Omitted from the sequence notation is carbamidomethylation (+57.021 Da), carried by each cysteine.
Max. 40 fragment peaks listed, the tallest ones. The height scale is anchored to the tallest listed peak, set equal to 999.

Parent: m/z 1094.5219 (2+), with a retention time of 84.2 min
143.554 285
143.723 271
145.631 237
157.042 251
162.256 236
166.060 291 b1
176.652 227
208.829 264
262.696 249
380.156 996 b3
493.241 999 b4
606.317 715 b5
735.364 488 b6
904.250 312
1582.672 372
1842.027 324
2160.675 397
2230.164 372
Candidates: {"[+27.9949]-HVDLLEVAQETDGFSGSDLK": "40%"}
Precursor neutral mass: 2187.029 Da

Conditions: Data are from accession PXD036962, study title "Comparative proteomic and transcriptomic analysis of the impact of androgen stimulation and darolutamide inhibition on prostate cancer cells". Taxon: Homo sapiens. Sample details: strain: VCaP; material: prostate cancer cell line. Digest: trypsin. Spectra were acquired by HCD fragmentation; the instrument was Q Exactive Plus.